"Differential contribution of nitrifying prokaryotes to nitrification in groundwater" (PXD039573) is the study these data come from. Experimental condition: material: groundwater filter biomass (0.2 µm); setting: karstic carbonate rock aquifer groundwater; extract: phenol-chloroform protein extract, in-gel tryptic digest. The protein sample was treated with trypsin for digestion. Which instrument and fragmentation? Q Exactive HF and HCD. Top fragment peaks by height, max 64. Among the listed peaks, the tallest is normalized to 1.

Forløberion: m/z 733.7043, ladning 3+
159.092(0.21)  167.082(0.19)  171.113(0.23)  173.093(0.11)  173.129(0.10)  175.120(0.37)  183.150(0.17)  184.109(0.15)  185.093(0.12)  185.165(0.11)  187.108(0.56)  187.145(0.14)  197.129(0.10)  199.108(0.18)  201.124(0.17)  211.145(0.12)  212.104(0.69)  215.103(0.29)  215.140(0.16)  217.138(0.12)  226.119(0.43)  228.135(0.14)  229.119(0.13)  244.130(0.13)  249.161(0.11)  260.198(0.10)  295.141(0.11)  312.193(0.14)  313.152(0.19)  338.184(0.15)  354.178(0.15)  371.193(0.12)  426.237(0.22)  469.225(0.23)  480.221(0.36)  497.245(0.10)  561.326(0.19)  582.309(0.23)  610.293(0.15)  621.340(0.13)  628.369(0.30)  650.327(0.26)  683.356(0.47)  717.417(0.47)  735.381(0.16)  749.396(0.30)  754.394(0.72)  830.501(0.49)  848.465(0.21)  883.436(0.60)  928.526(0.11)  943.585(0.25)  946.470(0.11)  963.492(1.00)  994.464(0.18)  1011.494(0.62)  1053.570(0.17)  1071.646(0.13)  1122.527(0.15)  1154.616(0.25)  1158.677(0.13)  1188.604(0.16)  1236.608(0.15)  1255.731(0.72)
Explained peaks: 175.120 is y1+ +R | 338.184 is y2+ +Y | 469.225 is y3+ +M | 582.309 is y4+ +L | 683.356 is y5+ +T | 754.394 is y6+ +A | 883.436 is y7+ +E | 1011.494 is y8+ +Q | 1236.608 is y10+ +PQ | 215.103 is b2+ +DV | 371.193 is b4+ +VG | 621.340 is b6+ +IH | 735.381 is b7+ +N | 848.465 is b8+ +L | 963.492 is b9+ +D | 1188.604 is b11+ +PQ | 994.464 is y8-NH3+ | 497.245 is y8-H2O++ | 1122.527 is y9-NH3+ | 610.293 is y10-NH3++ | 946.470 is b9-NH3+ | 650.327 is b12-NH3++ | 187.108 is a2+ | 171.113 is int GI | 173.093 is int AT | 187.145 is int TL-CO | 197.129 is int TL-H2O | 201.124 is int LD-CO | 215.140 is int TL | 226.119 is int PQ | 228.135 is int NL | 229.119 is int LD | 354.178 is int PQQ | 480.221 is int HNLD
Candidate: DVVGIHNLDPQQEATLMYR (almost certain)
Mods: none | Calculated monoisotopic mass: 2198.0790 Da | Precursor mass error: +5.5 ppm | Order not shown by the fragments: D1-V2, V3-G4, I5-H6, P10-Q11